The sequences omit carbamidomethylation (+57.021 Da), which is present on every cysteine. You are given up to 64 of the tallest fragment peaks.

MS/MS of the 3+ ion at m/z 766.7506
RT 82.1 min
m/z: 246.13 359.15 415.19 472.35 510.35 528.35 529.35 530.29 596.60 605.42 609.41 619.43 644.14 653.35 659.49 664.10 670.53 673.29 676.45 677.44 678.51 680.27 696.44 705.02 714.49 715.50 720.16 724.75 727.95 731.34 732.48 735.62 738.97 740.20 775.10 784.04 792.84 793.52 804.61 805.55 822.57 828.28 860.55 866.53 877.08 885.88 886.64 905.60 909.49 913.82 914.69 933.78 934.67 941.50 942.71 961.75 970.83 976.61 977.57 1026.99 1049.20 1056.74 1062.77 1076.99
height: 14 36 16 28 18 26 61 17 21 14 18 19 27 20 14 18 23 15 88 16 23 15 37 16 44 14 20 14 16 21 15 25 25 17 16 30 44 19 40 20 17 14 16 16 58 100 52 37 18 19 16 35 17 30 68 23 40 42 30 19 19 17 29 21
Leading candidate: TTLVLWGGLAYM(+15.99)ATQFGILAR - 0.99
Calculated mass: 2297.2242 Da; Error: +2.5 ppm; Explained intensity: 56%; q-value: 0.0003; Measured neutral mass: 2297.230 Da; Residues whose order the peaks leave open: T1-V4, G7-L9, Y11-M12
Ions assigned:
246.13: y2
359.15: y3
472.35: y4
529.35: y5
676.45: y6
804.61: y7
905.60: y8
976.61: y9
644.14: y11++
792.84: y15++
942.71: y17++
415.19: b4
528.35: b5
714.49: b6
941.50: b9
970.83: b18++
1026.99: b19++
1062.77: b20++
510.35: b5-H2O
696.44: b6-H2O
738.97: b14-H2O++
885.88: y16++ or b16++
530.29: y5 isotope
677.44: y6 isotope
715.50: b6 isotope
805.55: y7 isotope
977.57: y9 isotope

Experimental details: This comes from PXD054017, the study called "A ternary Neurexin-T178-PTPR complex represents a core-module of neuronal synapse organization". Species listed for the study: Mus musculus and Rattus norvegicus. The sample: material: brain membrane fraction; treatment: affinity purification with anti-NRX1-3; method: Orbitrap Elite, CID top10. Peptides were generated by digestion with trypsin. Fragmentation used: CID. Fragments were measured at unit resolution, so match them within 0.5 m/z.